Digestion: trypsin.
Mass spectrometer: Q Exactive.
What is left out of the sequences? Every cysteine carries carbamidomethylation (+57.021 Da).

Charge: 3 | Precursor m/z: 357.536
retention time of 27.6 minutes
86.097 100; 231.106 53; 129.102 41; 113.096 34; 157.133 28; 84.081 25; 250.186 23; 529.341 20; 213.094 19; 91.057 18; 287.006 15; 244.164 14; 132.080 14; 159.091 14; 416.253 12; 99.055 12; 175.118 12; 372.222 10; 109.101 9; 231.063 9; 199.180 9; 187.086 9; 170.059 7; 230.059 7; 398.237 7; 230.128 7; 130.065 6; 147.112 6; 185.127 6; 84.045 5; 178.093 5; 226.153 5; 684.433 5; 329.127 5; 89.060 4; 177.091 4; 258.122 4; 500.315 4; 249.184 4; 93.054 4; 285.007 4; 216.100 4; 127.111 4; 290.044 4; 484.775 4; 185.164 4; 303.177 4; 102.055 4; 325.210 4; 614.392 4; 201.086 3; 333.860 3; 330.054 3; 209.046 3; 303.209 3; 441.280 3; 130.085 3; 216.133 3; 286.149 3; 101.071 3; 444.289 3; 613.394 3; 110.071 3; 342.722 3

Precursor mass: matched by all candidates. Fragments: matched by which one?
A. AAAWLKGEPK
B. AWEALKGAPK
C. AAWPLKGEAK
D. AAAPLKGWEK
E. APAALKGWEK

Candidate B, AWEALKGAPK.

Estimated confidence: very high
Labelled peaks: Imm-E-H2O 84.045; Imm-K-NH3 84.081; Imm-L/I 86.097; Imm-E 102.055; y1-H2O 129.102; y1-NH3 130.085; y1 147.112; Imm-W 159.091; y2-H2O 226.153; a2 230.128; y2 244.164; b2 258.122; y7^2 342.722; y4 372.222; y8-H2O^2 398.237; y5 500.315; y6 613.394; y7 684.433